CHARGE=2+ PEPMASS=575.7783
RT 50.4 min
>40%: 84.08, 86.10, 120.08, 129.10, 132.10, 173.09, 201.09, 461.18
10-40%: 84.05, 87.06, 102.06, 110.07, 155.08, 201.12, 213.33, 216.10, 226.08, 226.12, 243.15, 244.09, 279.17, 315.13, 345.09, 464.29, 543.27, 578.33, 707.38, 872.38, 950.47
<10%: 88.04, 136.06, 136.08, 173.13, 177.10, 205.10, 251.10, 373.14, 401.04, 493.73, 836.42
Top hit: AENEENKGFL [very high, 99%]
Molecular formula: C49H75N13O19
Share of listed intensity explained: 70%
Bonds covered: 7 of 9
Taxon: Homo sapiens
Neutral mass: 1149.542 Da
Order taken from the database: A1-E2, K7-G8
Fragment matches:
y1: 132.10
y2: 279.17
y4: 464.29
y5: 578.33
y6: 707.38
y7: 836.42
y8: 950.47
b2: 201.09
b3: 315.13
b8: 872.38
a2: 173.09
internal GF-28: 177.10
internal GF: 205.10
internal EN-28: 216.10
internal EN-18: 226.08
internal NK: 243.15
internal EN: 244.09
internal ENE: 373.14
Imm-E-18: 84.05
Imm-K-17: 84.08
Imm-L/I: 86.10
Imm-N: 87.06
Imm-E: 102.06
Imm-F: 120.08

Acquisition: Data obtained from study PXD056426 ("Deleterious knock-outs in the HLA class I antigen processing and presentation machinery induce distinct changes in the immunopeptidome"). The specimen is from Homo sapiens. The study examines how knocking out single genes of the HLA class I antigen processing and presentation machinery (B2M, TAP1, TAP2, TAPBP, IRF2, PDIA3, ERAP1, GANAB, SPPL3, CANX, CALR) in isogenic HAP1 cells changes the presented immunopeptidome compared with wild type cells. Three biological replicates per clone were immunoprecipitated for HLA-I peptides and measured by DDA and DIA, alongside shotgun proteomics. The analysis was done without digesting the sample with a protease. Tandem mass spectra were obtained on Q Exactive HF by means of HCD fragmentation.